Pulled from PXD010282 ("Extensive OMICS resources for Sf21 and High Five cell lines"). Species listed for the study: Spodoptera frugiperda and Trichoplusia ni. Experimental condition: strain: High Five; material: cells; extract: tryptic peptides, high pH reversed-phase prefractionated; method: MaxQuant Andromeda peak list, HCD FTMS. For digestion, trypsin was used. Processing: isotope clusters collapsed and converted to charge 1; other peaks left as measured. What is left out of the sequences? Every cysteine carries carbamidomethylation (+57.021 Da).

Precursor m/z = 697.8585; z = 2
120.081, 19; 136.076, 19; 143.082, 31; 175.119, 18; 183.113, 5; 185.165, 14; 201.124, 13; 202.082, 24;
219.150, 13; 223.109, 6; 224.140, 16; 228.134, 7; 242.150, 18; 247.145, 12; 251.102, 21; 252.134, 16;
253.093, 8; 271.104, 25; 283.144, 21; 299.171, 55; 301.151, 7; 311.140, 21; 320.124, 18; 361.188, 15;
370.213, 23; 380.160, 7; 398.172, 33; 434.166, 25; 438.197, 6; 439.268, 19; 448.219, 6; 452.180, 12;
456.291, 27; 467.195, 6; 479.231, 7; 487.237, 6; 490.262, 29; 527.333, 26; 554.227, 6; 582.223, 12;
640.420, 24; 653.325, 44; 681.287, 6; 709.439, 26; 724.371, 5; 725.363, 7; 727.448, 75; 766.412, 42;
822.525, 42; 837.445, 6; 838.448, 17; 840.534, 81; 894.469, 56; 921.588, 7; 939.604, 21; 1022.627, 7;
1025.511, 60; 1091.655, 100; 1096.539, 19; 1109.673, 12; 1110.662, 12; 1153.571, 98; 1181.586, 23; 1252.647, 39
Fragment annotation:
ion	m/z
y1+ +R	175.12
y4+ +SVE	490.26
y5+ +Y	653.33
y6+ +L	766.41
y7+ +Q	894.47
y8+ +M	1025.51
y9+ +A	1096.54
y10+ +G	1153.57
y11+ +V	1252.65
b1+ +[+43.0058]-V	143.08
b2+ +V	242.15
b3+ +G	299.17
b4+ +A	370.21
b2-H2O+	224.14
b7-NH3+	725.36
internal VGA	228.13
immonium Y	136.08
Best hit: [+43.0058]-VVGAMQLYSVER
ID confidence: likely